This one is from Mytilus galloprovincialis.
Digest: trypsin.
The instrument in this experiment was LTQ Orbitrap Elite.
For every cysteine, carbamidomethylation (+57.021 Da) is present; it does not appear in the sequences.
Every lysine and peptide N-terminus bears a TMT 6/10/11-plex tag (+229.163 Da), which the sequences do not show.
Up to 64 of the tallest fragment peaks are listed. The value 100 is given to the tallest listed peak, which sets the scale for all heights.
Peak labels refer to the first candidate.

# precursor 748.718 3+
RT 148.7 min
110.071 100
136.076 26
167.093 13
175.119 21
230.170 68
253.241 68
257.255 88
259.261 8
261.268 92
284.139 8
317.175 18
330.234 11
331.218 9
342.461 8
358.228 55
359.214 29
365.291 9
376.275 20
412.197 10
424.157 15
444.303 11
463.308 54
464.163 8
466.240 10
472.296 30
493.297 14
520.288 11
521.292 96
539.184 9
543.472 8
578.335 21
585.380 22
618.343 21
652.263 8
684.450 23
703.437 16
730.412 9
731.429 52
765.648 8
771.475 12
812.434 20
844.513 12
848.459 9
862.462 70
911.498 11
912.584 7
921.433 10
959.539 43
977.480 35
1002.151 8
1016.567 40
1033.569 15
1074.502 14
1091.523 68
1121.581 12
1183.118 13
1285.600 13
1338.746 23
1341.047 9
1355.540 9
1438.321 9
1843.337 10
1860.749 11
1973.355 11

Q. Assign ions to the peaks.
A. y1+ (175.119), y3+ (466.240), y6+ (862.462), y7+ (977.480), y8+ (1091.523), y10+ (1285.600), b1+ (358.228), b2+ (521.292), b3+ (618.343), b4+ (731.429), b5+ (844.513), b6+ (959.539), b7+ (1016.567), y8-NH3+ (1074.502), a1+ (330.234), a2+ (493.297), a4+ (703.437), PW internal (284.139), PWQ internal (412.197), DGHN internal (424.157), immonium H (110.071), immonium Y (136.076), cleaved tag (230.170)

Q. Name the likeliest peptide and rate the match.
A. QYPLIDGHNDLPWQYR (high)

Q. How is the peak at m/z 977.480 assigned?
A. The m/z 977.480 peak is y7+, meaning the last 7 residues (DLPWQYR), charge 1+.

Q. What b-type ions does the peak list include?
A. b1, b2, b3, b4, b5, b6 and b7.

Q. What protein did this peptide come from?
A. Dipeptidase (MGAL_10B022806, A0A8B6DQE9), residues 74 to 89.